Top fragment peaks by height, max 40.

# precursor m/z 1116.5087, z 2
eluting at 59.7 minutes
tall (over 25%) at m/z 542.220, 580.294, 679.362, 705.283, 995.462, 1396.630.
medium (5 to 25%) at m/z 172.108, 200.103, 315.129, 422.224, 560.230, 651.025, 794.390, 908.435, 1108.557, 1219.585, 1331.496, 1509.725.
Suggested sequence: [+57.0215]-AADSGTYIC[+57.0215]QLSNDVGTTSSK (0.75)
Measured neutral mass: 2231.003 Da
Peaks accounted for: a2+ (172.108), b2+ (200.103), b3+ (315.129), y4+ (422.224), b6-H2O+ (542.220), b6+ (560.230), y6+ (580.294), y7+ (679.362), b7-H2O+ (705.283), y8+ (794.390), y9+ (908.435), y10+ (995.462), y11+ (1108.557), y12-NH3+ (1219.585), y13+ (1396.630), y14+ (1509.725)

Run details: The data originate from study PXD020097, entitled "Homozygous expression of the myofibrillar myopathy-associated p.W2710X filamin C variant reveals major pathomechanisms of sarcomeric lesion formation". The sample under study is from Mus musculus. Experimental condition: material: soleus muscle fiber sarcoplasm, laser-microdissected; extract: tryptic digest. Protein digestion was performed with trypsin. The spectra were recorded on Q Exactive.